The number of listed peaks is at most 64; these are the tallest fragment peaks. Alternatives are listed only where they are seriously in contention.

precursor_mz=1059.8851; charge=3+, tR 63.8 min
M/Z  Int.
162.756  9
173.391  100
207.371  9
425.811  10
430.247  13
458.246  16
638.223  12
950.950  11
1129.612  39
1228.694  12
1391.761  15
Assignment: MLNVPFAIADATALTEAGYVGEDVENILLK
Confidence: 60%
Lower-ranked matches: -
Peak annotations: [(430.247, "a4"), (458.246, "b4"), (1129.612, "y10"), (1228.694, "y11"), (1391.761, "y12")]

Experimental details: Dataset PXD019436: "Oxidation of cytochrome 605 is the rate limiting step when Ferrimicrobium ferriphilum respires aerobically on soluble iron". The sample derives from Ferrimicrobium acidiphilum DSM 19497. The sample: run type: fraction series; strain: DSM 19497; material: cells; fraction: basic reverse phase fraction 02. Protein cleavage by trypsin. Recorded with HCD fragmentation (instrument: Orbitrap Fusion).